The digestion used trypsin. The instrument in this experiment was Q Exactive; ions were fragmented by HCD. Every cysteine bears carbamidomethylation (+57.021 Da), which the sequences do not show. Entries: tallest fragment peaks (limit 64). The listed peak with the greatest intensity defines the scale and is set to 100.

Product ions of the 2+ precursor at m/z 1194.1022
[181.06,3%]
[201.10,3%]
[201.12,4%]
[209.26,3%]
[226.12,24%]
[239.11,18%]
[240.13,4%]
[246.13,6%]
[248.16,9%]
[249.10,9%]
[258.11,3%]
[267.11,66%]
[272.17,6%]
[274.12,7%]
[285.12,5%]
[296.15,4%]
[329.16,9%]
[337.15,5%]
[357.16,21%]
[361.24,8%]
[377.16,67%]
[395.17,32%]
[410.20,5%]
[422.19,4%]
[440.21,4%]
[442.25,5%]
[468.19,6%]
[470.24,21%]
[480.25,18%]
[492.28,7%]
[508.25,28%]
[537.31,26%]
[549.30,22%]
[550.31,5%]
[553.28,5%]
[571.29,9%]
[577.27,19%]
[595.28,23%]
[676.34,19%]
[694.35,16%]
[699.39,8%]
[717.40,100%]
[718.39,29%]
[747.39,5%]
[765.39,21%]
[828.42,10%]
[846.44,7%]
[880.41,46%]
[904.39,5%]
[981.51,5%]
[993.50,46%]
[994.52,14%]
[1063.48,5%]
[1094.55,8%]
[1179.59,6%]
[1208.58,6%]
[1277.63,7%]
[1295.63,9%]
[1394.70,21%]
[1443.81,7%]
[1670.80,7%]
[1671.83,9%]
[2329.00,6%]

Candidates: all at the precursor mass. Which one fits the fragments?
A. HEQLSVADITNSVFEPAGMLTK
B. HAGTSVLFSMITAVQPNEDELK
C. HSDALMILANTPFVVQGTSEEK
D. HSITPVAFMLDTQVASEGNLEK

The answer is A, HEQLSVADITNSVFEPAGMLTK. The counts of b and y ions that match are 20 for A, 1 for B, 0 for C and 0 for D.

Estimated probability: 99%
Fragment assignments:
201.12 internal LS
226.12 internal PAG
239.11 a2
248.16 y2
249.10 b2-H2O
258.11 internal EQ
267.11 b2
357.16 internal PAGM
361.24 y3
377.16 b3-H2O
395.17 b3
470.24 internal PAGML
480.25 a4
492.28 y4
508.25 b4
549.30 y5
571.29 internal PAGMLT
577.27 b5-H2O
595.28 b5
676.34 b6-H2O
694.35 b6
699.39 y7-H2O
717.40 y7
747.39 b7-H2O
765.39 b7
828.42 y8-H2O
846.44 y8
880.41 b8
993.50 b9
1094.55 b10
1179.59 y11
1208.58 b11
1277.63 b12-H2O
1295.63 b12
1394.70 b13
1670.80 b15